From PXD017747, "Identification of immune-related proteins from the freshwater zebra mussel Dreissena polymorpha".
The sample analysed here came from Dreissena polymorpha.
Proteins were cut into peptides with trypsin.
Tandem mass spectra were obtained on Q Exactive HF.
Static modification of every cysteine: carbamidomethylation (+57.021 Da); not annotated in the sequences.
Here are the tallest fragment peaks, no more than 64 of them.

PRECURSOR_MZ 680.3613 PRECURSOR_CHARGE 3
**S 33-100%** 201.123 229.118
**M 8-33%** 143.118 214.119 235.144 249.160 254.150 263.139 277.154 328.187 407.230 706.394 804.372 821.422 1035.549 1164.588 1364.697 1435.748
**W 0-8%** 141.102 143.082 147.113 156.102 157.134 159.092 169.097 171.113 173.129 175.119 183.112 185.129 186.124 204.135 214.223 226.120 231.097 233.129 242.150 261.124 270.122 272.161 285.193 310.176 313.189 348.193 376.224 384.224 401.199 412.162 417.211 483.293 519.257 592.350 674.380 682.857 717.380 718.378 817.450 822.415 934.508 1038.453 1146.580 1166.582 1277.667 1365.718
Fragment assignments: 147.113: y1 | 157.134: internal IA-CO | 185.129: internal IA | 186.124: internal GK | 201.123: a2 | 229.118: b2 | 231.097: internal ET | 233.129: internal PY-CO | 235.144: internal VY-CO | 249.160: internal YI-CO | 254.150: internal IAS-H2O | 261.124: internal PY | 263.139: internal VY | 272.161: internal IAS | 277.154: internal YI | 310.176: y2 | 328.187: b3 | 348.193: internal YIA | 376.224: internal IVY | 407.230: y3 | 592.350: y5 | 682.857: y12++ | 706.394: y6 | 718.378: y13++ | 821.422: y7 | 934.508: y8 | 1035.549: y9 | 1146.580: y10-H2O | 1164.588: y10 | 1277.667: y11 | 1364.697: y12 | 1435.748: y13
Plausible peptides:
  DIVYIASLETLDNGKPYK | 99%
Formula: C93H147N21O30
Error: -0.1 ppm
Backbone bonds with an ion: 14 of 17
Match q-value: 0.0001
Neutral mass: 2038.062 Da